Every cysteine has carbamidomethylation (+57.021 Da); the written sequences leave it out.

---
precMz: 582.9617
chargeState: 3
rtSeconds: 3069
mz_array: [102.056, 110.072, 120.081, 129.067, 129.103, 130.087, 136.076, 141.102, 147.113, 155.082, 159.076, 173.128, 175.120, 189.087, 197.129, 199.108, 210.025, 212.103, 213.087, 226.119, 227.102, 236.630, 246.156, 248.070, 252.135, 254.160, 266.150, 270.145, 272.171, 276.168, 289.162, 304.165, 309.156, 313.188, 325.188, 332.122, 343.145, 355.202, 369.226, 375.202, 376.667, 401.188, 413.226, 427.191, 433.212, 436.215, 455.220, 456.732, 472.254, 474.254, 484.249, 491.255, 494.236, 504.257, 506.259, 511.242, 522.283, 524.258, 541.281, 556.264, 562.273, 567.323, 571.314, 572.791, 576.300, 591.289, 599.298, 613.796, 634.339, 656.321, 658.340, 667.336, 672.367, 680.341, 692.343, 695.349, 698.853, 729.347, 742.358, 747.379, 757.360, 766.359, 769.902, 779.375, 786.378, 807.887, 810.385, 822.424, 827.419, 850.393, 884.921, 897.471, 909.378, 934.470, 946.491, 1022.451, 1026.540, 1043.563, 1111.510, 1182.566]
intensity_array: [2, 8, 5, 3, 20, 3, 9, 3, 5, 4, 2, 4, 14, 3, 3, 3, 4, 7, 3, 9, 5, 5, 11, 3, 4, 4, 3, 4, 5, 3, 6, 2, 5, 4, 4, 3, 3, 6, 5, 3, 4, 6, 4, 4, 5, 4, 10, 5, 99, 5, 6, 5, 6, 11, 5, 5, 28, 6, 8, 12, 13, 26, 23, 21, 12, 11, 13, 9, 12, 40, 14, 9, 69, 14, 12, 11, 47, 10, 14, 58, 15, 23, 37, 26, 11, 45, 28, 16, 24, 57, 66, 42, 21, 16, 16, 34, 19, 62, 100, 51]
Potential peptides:
- GASTFKEEPQTVPEAR (secure, 99%)
PTMs: none
Theoretical neutral mass: 1745.8584 Da
Precursor error: +2.8 ppm
Cleavages seen: 9 of 15
Residues whose order the peaks leave open: G1-A2, S3-E7, P9-Q10
Assigned peaks: y4 472.25; y6 672.37; b8 850.39; y8 897.47; y5 571.31; y9 1026.54; b14-H2O²⁺ 742.36; y1 175.12; y2 246.16; y4-NH3 455.22; F immonium 120.08; y4²⁺ 236.63; internal-TFKE 506.26; y3 375.20; b2 129.07; E immonium 102.06

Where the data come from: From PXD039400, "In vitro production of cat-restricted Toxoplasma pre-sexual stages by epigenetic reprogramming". Species in the dataset: Homo sapiens and Toxoplasma gondii RH. Experimental condition: strain: RH AP2XII-1 mAID / AP2XI-2 mAID; material: infected human foreskin fibroblast cells; genotype: AP2XII-1 and AP2XI-2 conditional double knockdown (auxin-inducible degron); treatment: indole-3-acetic acid (AP2 depletion); time: 48 h; medium: DMEM with 10% fetal bovine serum. Peptides were generated by digestion with trypsin. Run on Q Exactive HF.